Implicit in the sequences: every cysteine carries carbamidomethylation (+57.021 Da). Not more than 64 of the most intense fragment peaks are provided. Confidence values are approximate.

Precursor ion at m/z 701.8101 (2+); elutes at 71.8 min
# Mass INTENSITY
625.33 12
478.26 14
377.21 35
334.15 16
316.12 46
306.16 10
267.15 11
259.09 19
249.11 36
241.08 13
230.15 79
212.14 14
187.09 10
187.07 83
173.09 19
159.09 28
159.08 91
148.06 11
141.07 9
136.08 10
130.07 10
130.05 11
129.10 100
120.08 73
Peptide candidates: {"DAEEWFFTKTE": 0.99}
Modified residues: none
Bond coverage: 7 of 10
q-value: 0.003
Protein: Keratin, type I cytoskeletal 14 (KRT14, P02533)
Residues: 301-311
Cleavage: one end was not made by the enzyme
Stretches of unproven order: D1-A2, E4-F6
Assignments:
y1 148.06
y2 249.11
y3 377.21
y4 478.26
y5 625.33
b2 187.07
b3 316.12
y1-H2O 130.05
a2 159.08
internal TK-H2O 212.14
internal TK 230.15
internal EE-H2O 241.08
internal EE 259.09
imm(F) 120.08
imm(W) 159.09

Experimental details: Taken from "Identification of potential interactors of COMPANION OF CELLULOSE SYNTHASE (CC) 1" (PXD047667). Species sampled: Arabidopsis thaliana. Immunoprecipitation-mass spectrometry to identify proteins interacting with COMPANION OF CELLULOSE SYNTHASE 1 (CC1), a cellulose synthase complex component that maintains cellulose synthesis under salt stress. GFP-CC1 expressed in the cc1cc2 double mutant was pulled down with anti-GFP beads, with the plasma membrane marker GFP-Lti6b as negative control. The sample: material: seedlings; time: 10 days growth; medium: liquid half-strength Murashige and Skoog with 1% sucrose; extract: microsomal fraction, anti-GFP immunoprecipitation. The proteins were cleaved with trypsin. Instrument: Q Exactive HF, HCD.